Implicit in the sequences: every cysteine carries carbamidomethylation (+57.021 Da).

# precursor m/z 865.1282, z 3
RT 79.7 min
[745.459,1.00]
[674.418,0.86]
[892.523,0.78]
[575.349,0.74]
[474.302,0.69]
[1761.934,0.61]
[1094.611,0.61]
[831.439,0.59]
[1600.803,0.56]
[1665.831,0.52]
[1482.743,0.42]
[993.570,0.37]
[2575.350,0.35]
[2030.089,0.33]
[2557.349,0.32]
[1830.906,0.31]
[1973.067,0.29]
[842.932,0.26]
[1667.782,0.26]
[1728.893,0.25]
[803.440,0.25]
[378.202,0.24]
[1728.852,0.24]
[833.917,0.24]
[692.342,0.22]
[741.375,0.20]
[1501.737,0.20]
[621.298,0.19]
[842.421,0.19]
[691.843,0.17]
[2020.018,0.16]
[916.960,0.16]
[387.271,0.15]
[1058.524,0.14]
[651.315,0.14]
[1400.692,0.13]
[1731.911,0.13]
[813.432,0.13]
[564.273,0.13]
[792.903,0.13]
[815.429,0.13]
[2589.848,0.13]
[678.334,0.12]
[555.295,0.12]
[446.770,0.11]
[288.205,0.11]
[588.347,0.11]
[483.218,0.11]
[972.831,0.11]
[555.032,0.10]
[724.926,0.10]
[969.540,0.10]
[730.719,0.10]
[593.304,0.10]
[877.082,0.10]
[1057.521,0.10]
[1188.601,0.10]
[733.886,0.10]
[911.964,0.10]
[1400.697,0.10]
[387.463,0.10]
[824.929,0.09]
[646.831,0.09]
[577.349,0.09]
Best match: YLTWGPLPEAGQSVTTFAVTSVLR (99%)
Mods: none
Explained intensity: 59%
Precursor neutral mass: 2592.363 Da
Order not shown by the fragments: Y1-T3, P6-L7, P8-E9, A10-S13, L23-R24
Assigned peaks: 288.205 = y2; 387.271 = y3; 474.302 = y4; 575.349 = y5; 674.418 = y6; 745.459 = y7; 892.523 = y8; 446.770 = y8++; 993.570 = y9; 1094.611 = y10; 1973.067 = y19; 2030.089 = y20; 378.202 = b3; 564.273 = b4; 621.298 = b5; 831.439 = b7; 1057.521 = b9; 1400.692 = b13; 1600.803 = b15; 588.347 = y11-H2O++; 824.929 = y16-NH3++; 813.432 = b7-H2O; 1482.743 = b14-NH3; 1830.906 = b17-H2O; 593.304 = a5; 803.440 = a7; 483.218 = internal PEAGQ

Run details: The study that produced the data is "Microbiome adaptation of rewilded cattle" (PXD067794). This one is from Bos taurus. The study examines the gut microbiome of a herd of rewilded cattle foraging on forest plants, grasses and seaweeds, using metagenomics, metaproteomics and plant DNA sequencing. Faecal samples from one collection period were analysed by metaproteomics to see which forages are digested and how microbial functions look. Sample details: material: feces; setting: rewilded free-ranging herd, forest and coastal foraging; extract: microbial cell protein, in-gel tryptic digest. Proteolysis: trypsin. MS/MS acquired on timsTOF Pro.